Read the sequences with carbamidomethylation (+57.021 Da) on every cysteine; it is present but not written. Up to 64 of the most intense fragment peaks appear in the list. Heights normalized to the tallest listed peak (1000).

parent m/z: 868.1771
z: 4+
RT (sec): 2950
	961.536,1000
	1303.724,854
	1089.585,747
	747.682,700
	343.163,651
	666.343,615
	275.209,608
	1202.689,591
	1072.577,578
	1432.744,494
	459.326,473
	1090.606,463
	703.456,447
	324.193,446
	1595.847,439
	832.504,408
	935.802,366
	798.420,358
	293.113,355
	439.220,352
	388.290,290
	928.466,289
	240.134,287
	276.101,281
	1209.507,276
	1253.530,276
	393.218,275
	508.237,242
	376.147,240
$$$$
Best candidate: [Gln->pyro-Glu]-QVLDNLTM[Oxidation]EKSDLEMQYETLQEELMALKK
ID confidence: 0.60
Also possible: [Gln->pyro-Glu]-QVLDNLTMEKSDLEM[Oxidation]QYETLQEELMALKK 0.40
Source protein: Keratin, type I cytoskeletal 9 (KRT9, P35527)
Identified fragments, taking the likeliest candidate: [(275.209, "y2"), (293.113, "internal YE"), (324.193, "b3"), (343.163, "internal LDN"), (388.290, "y3"), (439.220, "b4"), (459.326, "y4"), (666.343, "b6"), (703.456, "y6"), (798.420, "y13++"), (832.504, "y7"), (961.536, "y8"), (1072.577, "y9-NH3"), (1089.585, "y9"), (1202.689, "y10"), (1303.724, "y11"), (1432.744, "y12"), (1595.847, "y13")]

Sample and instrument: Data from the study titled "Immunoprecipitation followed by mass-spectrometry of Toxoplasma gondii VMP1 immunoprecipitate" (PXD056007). The biological source of the sample is Toxoplasma gondii RH. Sample details: strain: RH TIR1; material: tachyzoites grown in human foreskin fibroblasts; genotype: parental (RHTIR1); treatment: no auxin (IAA); time: 48 h post-infection; extract: anti-HA immunoprecipitate. enzyme=trypsin. Spectra were recorded on Q Exactive HF using HCD fragmentation.